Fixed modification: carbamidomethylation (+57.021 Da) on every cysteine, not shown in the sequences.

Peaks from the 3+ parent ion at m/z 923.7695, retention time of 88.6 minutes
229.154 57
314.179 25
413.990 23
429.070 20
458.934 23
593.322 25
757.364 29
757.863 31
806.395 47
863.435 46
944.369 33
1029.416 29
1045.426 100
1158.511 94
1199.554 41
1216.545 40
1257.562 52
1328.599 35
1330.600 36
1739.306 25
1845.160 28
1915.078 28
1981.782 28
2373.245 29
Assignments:
y8 1045.43
y9 1158.51
y10 1257.56
b14(2+) 806.40
b11 1199.55
y11 1328.60
y7 944.37
internal K(gg)A 314.18
Top candidate: TPVDRDTEDGLK(gg)AVITCYDTETR - 90%
Mods: a diglycine remnant of ubiquitin on K12 | Formula: C114H185N33O45S | Monoisotopic mass: 2768.2923 Da | Error: -2.0 ppm | Explained intensity: 46% | Backbone bonds with an ion: 6 of 22 | Taxon: Homo sapiens | Neutral mass: 2768.287 Da | Order taken from the database: T1-L11, C17-R23

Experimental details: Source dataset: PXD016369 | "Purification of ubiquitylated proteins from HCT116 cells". Derived from Homo sapiens. Conditions of this sample: strain: HCT116; material: cells; health: colon carcinoma; treatment: untreated; dose: 0 M; time: 0 min; extract: di-Gly peptide enrichment of TUBE-captured ubiquitylated proteins. The digest was prepared with trypsin. The measurements were made on Q Exactive.